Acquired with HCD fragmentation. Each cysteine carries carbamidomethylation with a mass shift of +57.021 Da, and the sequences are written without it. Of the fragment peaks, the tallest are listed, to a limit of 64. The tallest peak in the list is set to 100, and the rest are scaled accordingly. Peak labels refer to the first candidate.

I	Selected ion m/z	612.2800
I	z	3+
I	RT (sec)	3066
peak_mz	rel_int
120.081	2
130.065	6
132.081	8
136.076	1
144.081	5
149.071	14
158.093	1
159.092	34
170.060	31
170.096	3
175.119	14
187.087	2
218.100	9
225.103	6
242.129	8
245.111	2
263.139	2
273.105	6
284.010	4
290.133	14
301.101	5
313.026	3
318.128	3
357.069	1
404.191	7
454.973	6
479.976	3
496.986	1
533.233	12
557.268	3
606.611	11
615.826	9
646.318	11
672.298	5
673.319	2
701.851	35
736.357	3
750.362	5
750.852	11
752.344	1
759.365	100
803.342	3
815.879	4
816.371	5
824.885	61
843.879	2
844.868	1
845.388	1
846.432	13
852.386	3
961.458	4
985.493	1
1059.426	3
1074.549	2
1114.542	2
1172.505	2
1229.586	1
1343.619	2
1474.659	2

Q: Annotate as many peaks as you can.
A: 175.119: y1, 404.191: y3, 533.233: y4, 646.318: y5, 846.432: y7, 961.458: y8, 1074.549: y9, 615.826: y10++, 701.851: y12++, 759.365: y13++, 824.885: y14++, 318.128: b2, 158.093: y1-NH3, 750.362: y13-H2O++, 750.852: y13-NH3++, 815.879: y14-H2O++, 816.371: y14-NH3++, 1059.426: b9-NH3, 1172.505: b10-NH3, 290.133: a2, 606.611: precursor-NH3+++, 159.092: W immonium

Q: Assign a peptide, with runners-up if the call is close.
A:
- WMN(deam)GDRIDSLLENDR	probable

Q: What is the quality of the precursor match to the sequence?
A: Error in ppm: -7.3 (calculated m/z 612.2845).

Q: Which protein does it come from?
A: Clusterin (CLU, P10909), residues 153 to 167.